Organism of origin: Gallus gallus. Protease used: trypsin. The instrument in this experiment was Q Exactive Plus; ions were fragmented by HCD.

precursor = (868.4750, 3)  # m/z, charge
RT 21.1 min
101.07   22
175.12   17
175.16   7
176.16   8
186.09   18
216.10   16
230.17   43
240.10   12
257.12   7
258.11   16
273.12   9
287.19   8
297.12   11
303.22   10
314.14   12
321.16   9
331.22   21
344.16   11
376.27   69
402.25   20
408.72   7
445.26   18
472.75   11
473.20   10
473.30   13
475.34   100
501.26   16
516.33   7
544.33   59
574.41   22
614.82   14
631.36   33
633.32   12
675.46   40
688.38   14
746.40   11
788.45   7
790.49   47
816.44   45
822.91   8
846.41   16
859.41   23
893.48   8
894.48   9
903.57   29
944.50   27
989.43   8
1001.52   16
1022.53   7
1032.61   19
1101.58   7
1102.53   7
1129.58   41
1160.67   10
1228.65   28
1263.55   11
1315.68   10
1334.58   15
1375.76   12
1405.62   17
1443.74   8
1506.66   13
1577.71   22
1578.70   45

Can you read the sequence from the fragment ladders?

Precursor m/z 868.4750 at 3+ works out to 2602.403 Da neutral mass.

y series, C-terminal end first, starting from the mass of water plus a proton (19.018):
y1 376.27: +357.25 = K(+229.16)
y2 475.34: +99.07 = V
y3 574.41: +99.07 = V
y4 675.46: +101.05 = T
y5 790.49: +115.03 = D
y6 903.57: +113.08 = L/I
y7 1032.61: +129.04 = E
y8 1160.67: +128.06 = Q
y10 1375.76: +215.09 = a gap (could be N + T, or Q + S, in either order)
From the last y ion up to MH+: 1227.65 = a gap (residues unknown)

b series from the N-terminal end, starting value H+ (1.007):
b1 287.19: +286.18 = G with the terminal +229.16
b3 445.26: +158.07 = a gap (could be A + S, or G + T, in either order)
b4 544.33: +99.07 = V
b5 631.36: +87.03 = S
b6 688.38: +57.02 = G
b7 816.44: +128.06 = Q
b8 944.50: +128.06 = Q
b9 1001.52: +57.02 = G
b10 1129.58: +128.06 = Q
b11 1228.65: +99.07 = V
b12 1315.68: +87.03 = S
b13 1443.74: +128.06 = Q

Sequence with mass gaps: [TMT6plex]-G[158.07 Da]VSGQQGQVSQQELDTVVK[TMT6plex]. I and L are not distinguished.

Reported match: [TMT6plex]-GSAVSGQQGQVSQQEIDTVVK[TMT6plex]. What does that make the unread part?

Gap 158.07 -> SA (158.069)
The peptide's calculated mass is 2602.397 Da.

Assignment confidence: firm, 99%
Fragment ions: 101.07 = Q immonium, 186.09 = internal GQ, 216.10 = internal SQ, 230.17 = intact tag, 240.10 = internal QE-H2O, 257.12 = internal QQ, 258.11 = internal QE, 273.12 = internal SGQ, 287.19 = b1, 314.14 = internal GQQ, 344.16 = internal SQQ, 376.27 = y1, 445.26 = b3, 473.20 = internal SQQE, 475.34 = y2, 516.33 = a4, 544.33 = b4, 574.41 = y3, 631.36 = b5, 675.46 = y4, 688.38 = b6, 788.45 = a7, 790.49 = y5, 816.44 = b7, 903.57 = y6, 944.50 = b8, 1001.52 = b9, 1032.61 = y7, 1101.58 = a10, 1129.58 = b10, 1160.67 = y8, 1228.65 = b11, 1315.68 = b12, 1375.76 = y10, 1443.74 = b13